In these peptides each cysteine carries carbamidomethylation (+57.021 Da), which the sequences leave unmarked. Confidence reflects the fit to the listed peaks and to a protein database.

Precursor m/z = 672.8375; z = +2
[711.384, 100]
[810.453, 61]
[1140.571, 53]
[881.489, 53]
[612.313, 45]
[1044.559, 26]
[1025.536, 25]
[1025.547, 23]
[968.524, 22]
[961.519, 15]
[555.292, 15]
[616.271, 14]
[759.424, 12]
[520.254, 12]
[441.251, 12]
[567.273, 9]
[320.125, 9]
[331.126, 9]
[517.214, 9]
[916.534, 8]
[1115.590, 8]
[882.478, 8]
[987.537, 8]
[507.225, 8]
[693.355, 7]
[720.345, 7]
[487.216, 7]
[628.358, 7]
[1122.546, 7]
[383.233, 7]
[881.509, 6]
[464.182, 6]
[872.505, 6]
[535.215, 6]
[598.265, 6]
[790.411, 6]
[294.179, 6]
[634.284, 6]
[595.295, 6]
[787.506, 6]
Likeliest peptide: GFDGSAVVGNFFK - 0.99
PTMs: none
Elemental formula: C63H89N15O18
Calculated mass: 1343.6510 Da
Matched intensity: 68%
Bond coverage: 10 of 12
Fragment ions: y2 (294.179); b3 (320.125); int(DGSA) (331.126); y3 (441.251); b5 (464.182); b6 (535.215); y4 (555.292); y5-NH3 (595.295); y5 (612.313); b7-H2O (616.271); b7 (634.284); y6 (711.384); y7 (810.453); y8 (881.489); y9 (968.524); y10 (1025.536); y11-H2O (1122.546); y11 (1140.571)
Probably mixed in: STLGDIDALAELK, 2+, precursor 673.37. Ions: y7 (759.424); y8 (872.505); y9 (987.537); y10 (1044.559)

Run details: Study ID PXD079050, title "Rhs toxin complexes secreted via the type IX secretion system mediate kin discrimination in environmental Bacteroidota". The material is from Chryseobacterium nematophagum. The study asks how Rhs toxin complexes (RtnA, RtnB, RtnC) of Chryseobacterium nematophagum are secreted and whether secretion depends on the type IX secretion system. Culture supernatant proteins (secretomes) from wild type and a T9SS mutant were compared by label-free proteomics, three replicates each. The sample: material: culture supernatant (secreted proteins); time: overnight culture; extract: TCA precipitation. Protease used: trypsin. Measured on timsTOF HT.